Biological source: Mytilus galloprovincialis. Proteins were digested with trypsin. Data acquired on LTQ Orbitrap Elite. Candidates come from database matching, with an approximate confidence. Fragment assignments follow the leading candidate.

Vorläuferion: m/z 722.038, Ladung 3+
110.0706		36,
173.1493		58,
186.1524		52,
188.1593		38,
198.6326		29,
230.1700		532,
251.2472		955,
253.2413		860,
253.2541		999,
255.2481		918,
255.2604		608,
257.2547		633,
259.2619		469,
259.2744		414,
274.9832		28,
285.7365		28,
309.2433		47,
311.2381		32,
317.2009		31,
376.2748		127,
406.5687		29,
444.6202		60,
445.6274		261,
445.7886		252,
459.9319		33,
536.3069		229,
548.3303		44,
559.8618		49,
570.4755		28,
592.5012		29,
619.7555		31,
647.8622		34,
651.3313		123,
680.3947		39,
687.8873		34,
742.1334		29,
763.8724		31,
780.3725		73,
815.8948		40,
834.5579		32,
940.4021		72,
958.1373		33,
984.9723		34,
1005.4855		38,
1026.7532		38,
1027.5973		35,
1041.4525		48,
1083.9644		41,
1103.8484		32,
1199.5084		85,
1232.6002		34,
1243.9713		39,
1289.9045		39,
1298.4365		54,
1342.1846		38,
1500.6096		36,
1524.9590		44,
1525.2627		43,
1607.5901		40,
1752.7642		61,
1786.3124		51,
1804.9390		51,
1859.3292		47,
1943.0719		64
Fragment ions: [(230.1700, "tag ion"), (317.2009, "b1"), (376.2748, "y1"), (536.3069, "y2"), (651.3313, "y3"), (780.3725, "y4"), (940.4021, "y5"), (1041.4525, "y6"), (1199.5084, "y8")]
Interpretation: [TMT6plex]-SK[TMT6plex]YQGTTC[Carbamidomethyl]EDC[Carbamidomethyl]K[TMT6plex] [90%]
Chemical formula: C82[13C]12H153N20[15N]3O30S2
Theoretical neutral mass: 2163.0909 Da
Explained intensity: 14%
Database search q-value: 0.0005
Protein: Integrin beta 1 (MGAL_10B081849, A0A8B6EMG5)
Taxon: Mytilus galloprovincialis
Measured neutral mass: 2163.092 Da
Residues the ladder does not order: K2-Q4, G5-T6